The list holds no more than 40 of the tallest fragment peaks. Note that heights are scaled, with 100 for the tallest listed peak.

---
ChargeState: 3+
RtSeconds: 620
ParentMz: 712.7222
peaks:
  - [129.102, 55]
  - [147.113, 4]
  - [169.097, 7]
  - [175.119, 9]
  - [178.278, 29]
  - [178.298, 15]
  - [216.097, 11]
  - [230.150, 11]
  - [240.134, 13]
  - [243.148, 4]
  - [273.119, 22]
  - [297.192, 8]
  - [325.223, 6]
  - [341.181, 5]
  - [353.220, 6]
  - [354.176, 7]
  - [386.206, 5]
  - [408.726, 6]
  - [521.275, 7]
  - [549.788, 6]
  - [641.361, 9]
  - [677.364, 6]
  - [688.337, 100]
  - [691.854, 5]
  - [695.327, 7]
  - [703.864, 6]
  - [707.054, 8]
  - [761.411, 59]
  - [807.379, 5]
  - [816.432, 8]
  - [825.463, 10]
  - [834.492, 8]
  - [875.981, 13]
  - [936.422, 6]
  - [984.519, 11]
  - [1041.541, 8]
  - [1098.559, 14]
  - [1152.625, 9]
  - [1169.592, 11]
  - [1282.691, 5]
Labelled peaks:
internal-PA	169.097
y(1)	175.119
b(2)	216.097
internal-TK	230.150
internal-PAA	240.134
b(3)	273.119
internal-KPA	297.192
internal-PAAL	353.220
b(4)	386.206
y(9)^2+	408.726
y(12)^2+	521.275
y(13)^2+	549.788
y(16)^2+	677.364
y(8)	688.337
p-17^3+	707.054
y(18)^2+	761.411
y(9)	816.432
y(19)^2+	825.463
y(20)^2+	875.981
y(11)	984.519
y(12)	1041.541
y(13)	1098.559
b(13)	1152.625
y(14)	1169.592
y(15)	1282.691
Assignment: TNGLTKPAALAGGPAKPGGTGGSR
Certainty: very strong, 99%
Mods: none
Bond coverage: 14 of 23
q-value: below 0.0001
Protein: Cullin-4A (Cul4a, Q3TCH7)
Position in protein: 18-41
Species: Mus musculus
Measured neutral mass: 2135.145 Da
Order not fixed by the main ion series: T1-N2, P7-A8, P14-A15, P17-S23

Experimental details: The material is from Mus musculus. The sample: material: chromatoid body from testis; genotype: control (Smg6 floxed, Ngn3-Cre negative); extract: DDX4 immunoprecipitation (chromatoid body isolation). Proteolysis: trypsin. Spectra were recorded on LTQ Orbitrap Elite using HCD fragmentation.